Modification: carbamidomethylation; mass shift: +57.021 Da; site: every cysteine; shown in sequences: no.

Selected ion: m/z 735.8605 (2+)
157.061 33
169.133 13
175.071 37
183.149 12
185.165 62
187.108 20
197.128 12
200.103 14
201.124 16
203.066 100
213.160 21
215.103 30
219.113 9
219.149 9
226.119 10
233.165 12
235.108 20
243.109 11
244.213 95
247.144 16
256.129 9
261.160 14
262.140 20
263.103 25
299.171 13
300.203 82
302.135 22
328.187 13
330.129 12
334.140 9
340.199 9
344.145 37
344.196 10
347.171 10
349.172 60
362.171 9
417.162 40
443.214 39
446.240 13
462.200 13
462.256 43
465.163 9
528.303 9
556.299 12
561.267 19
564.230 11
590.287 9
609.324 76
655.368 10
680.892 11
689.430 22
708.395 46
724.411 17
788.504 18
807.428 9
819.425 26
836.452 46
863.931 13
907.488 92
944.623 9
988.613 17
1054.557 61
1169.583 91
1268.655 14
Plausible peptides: {"SDVDFAQVFLSDK": 0.99}
Molecular formula: C66H99N15O23
Theoretical neutral mass: 1469.7038 Da
Error: +1.8 ppm
Share of listed intensity explained: 62%
Bond coverage: 10 of 12
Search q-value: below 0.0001
Organism: Entamoeba histolytica
Observed mass: 1469.706 Da
Order not shown by the fragments: S1-D2, D12-K13
Fragment assignments:
y2: 262.14
y3: 349.17
y4: 462.26
y5: 609.32
y6: 708.40
y7: 836.45
y8: 907.49
y9: 1054.56
y10: 1169.58
y11: 1268.66
b2: 203.07
b3: 302.14
b4: 417.16
b5: 564.23
y7-17: 819.43
a2: 175.07
int DV-28: 187.11
int AQ: 200.10
int LS: 201.12
int DV: 215.10
int FA: 219.11
int VF-28: 219.15
int FL-28: 233.17
int DF-28: 235.11
int VF: 247.14
int FL: 261.16
int DF: 263.10
int AQV: 299.17
int DVD: 330.13
int DFA: 334.14
int FAQ: 347.17
int VDF: 362.17
int FAQV: 446.24
int DFAQ: 462.20

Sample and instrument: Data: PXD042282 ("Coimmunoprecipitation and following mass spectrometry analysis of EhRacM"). The analysed material came from Entamoeba histolytica HM-1:IMSS. Experimental condition: strain: HM-1:IMSS; material: trophozoites; genotype: empty vector (pEhEx-HA mock); treatment: DSP crosslinking; medium: BIS medium; extract: anti-HA co-immunoprecipitation eluate. Proteins were proteolysed with trypsin. Analysis was carried out on Orbitrap Fusion Lumos.